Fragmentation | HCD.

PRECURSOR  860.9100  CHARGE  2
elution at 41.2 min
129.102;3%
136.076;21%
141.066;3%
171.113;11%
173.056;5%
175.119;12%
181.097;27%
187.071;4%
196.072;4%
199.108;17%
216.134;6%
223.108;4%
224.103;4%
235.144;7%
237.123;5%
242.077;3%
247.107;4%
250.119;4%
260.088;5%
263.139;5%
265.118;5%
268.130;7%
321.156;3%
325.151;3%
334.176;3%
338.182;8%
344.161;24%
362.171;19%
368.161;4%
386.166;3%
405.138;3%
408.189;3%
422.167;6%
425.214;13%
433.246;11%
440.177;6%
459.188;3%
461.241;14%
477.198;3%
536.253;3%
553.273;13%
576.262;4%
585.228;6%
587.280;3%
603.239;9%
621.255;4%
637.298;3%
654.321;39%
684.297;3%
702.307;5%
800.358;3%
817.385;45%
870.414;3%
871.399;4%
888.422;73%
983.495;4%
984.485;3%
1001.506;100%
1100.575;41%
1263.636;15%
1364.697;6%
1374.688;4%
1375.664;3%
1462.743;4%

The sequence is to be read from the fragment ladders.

Neutral precursor mass: 1719.805 Da, from m/z 860.9100 at charge 2+.

Series: y; read from: C-terminus; start: water plus a proton (19.018):
y1 175.119: +156.101 = R
y2 338.182: +163.063 = Y
y3 425.214: +87.032 = S
y4 553.273: +128.059 = Q
y5 654.321: +101.048 = T
y6 817.385: +163.064 = Y
y7 888.422: +71.037 = A
y8 1001.506: +113.084 = L/I
y9 1100.575: +99.069 = V
y10 1263.636: +163.061 = Y
y11 1364.697: +101.061 = T
From: last y ion; to: whole peptide (MH+); difference: 356.12 = a stretch that the mass alone does not identify

b ladder, read from the N-terminal end, beginning with a proton (1.007):
b2 173.056: +172.049 = possibly D + G
b3 260.088: +87.032 = S
b ion 621.255: +361.167 = a stretch that the mass alone does not identify

From b 260.088, y 1364.697 and the neutral mass: 97.04 = P

Putting the steps together: <gap 172.049>SPTYVLAYTQSYR. This is not a full sequence. Leu and Ile weigh the same, so both are written L.

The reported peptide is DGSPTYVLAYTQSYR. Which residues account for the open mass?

172.049 = DG (calculated 172.048)
The whole peptide comes to 1719.810 Da, against 1719.805 measured.

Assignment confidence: 99%
Interpreted peaks: y1 (175.12) | y2 (338.18) | y3 (425.21) | y4 (553.27) | y5 (654.32) | y6 (817.39) | y7 (888.42) | y8 (1001.51) | y9 (1100.58) | y10 (1263.64) | y11 (1364.70) | b2 (173.06) | b3 (260.09) | b6 (621.26) | y2-NH3 (321.16) | y3-NH3 (408.19) | y5-NH3 (637.30) | y6-NH3 (800.36) | y7-H2O (870.41) | y7-NH3 (871.40) | y8-H2O (983.50) | y8-NH3 (984.49) | b3-H2O (242.08) | b5-H2O (440.18) | b6-H2O (603.24) | b7-H2O (702.31) | internal PT-CO (171.11) | internal PT-H2O (181.10) | internal PT (199.11) | internal YV-CO (235.14) | internal TY-CO (237.12) | internal TY-H2O (247.11) | internal YV (263.14) | internal TY (265.12) | internal PTY-H2O (344.16) | internal PTY (362.17) | internal PTYV (461.24) | Y immonium (136.08)